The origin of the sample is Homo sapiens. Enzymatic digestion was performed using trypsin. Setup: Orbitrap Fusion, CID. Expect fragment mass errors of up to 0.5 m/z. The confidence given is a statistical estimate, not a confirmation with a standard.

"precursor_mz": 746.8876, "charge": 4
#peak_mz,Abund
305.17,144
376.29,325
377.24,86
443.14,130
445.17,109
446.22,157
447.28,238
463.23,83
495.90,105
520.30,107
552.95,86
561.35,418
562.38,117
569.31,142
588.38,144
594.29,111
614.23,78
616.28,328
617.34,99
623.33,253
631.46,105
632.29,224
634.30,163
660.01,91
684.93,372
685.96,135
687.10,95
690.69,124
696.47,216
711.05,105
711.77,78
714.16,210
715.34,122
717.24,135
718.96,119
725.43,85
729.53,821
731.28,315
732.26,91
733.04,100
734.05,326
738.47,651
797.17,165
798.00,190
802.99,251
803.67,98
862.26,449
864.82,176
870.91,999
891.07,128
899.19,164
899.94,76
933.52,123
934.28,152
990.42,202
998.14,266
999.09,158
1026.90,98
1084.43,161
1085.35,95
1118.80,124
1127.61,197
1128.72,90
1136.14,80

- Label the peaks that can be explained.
  376.29 y1, 447.28 y2, 561.35 y3, 731.28 y4, 933.52 y6, 990.42 y7, 495.90 y7++, 684.93 y18+++, 552.95 b6++, 588.38 b7++, 934.28 b14++, 998.14 b15++, 1127.61 b18++, 696.47 y11++ or b9++, 862.26 b12++ or y14++, 1026.90 y18++ or b16++, 377.24 y1 isotope, 562.38 y3 isotope, 732.26 y4 isotope

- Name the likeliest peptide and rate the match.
  [TMT6plex]-K[TMT6plex]EESTAASETTEGSQGDSK[Acetyl]NAK[TMT6plex], probability 0.99

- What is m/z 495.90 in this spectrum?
  The signal at m/z 495.90 is annotated y7++: the last 7 residues (GDSKNAK), charge 2+.

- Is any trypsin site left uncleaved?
  1 altogether: after K1.